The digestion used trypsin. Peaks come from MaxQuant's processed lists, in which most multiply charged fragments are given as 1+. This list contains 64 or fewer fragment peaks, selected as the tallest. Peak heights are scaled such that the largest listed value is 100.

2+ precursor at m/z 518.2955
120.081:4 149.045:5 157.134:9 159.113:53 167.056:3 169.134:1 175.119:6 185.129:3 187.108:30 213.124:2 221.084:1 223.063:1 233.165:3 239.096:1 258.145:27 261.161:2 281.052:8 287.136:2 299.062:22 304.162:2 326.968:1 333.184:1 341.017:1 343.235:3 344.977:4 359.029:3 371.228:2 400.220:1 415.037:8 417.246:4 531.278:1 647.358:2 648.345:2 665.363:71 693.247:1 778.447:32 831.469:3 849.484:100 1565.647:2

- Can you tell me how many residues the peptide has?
  Residue count: 9.

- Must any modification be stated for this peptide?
  Nope.

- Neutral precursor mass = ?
  In daltons, 1034.576, from (m/z − 1.00728) × 2.

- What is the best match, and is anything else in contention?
  SVAIFTLER 0.99

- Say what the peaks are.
  y7 849.484 | y5 665.363 | a2 159.113 | y6 778.447 | b2 187.108 | b3 258.145 | int AI-CO 157.134 | y1 175.119 | y3 417.246 | imm F 120.081 | int AI 185.129 | int IF-CO 233.165 | a4 343.235 | y7-H2O 831.469 | y5-H2O 647.358 | int IF 261.161 | y2 304.162 | b4 371.228 | y2-NH3 287.136 | y5++ 333.184 | y3-NH3 400.220

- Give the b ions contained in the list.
  b2, b3 and b4.